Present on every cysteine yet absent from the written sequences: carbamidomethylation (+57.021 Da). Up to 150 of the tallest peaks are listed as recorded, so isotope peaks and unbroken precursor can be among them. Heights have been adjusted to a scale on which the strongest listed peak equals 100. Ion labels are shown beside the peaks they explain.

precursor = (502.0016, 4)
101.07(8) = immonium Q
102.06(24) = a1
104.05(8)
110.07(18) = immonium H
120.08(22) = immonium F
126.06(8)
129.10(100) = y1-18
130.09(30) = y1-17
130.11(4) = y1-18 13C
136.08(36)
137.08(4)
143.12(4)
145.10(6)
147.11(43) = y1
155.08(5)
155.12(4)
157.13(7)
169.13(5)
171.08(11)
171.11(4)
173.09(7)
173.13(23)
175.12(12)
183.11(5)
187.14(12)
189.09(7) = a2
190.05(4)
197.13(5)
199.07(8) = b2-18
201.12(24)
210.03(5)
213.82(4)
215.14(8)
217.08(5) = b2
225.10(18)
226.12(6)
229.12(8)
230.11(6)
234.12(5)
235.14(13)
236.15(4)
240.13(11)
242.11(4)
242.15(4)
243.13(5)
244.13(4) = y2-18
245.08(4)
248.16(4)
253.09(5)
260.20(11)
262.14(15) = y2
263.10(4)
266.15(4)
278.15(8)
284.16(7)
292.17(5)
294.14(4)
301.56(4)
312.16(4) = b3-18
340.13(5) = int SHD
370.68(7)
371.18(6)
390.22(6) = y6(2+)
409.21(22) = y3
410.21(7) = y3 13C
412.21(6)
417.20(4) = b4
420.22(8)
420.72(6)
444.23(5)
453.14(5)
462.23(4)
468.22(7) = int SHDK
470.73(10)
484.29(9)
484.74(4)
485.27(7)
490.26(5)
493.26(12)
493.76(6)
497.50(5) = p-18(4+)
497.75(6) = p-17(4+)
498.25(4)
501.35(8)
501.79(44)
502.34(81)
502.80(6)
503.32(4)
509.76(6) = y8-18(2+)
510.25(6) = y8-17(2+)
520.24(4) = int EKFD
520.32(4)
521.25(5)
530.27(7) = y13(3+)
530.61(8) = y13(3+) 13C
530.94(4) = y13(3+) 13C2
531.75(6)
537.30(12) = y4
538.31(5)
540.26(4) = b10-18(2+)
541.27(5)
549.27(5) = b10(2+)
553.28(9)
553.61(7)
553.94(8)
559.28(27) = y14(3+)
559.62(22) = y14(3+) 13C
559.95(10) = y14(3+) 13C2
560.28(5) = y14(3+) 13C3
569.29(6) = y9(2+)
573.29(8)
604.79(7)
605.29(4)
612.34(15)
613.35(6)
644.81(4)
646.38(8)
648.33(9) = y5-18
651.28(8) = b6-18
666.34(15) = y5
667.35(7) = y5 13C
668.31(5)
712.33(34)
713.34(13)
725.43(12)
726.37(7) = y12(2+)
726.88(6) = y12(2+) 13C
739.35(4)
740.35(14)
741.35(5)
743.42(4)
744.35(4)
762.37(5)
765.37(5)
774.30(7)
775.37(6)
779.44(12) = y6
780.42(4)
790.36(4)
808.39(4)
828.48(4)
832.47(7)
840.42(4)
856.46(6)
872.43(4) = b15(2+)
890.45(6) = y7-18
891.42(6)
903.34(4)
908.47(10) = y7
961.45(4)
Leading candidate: ESISHDKATQELEKFDK
Confidence: near certain
Error: -1.3 ppm
Bonds covered: 12 of 16
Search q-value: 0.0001
Protein match: Thymosin beta (DPMN_113171, A0A9D4KH13)
Residues: 68-84
Observed mass: 2003.977 Da
Residues whose order the peaks leave open: E1-S2, D6-A8, T9-Q10

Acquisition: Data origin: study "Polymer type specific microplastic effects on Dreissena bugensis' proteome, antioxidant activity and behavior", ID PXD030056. This sample is of Dreissena rostriformis bugensis origin. Recorded for this sample: material: digestive gland. Protease: trypsin. The mass spectrometer was Q Exactive HF-X.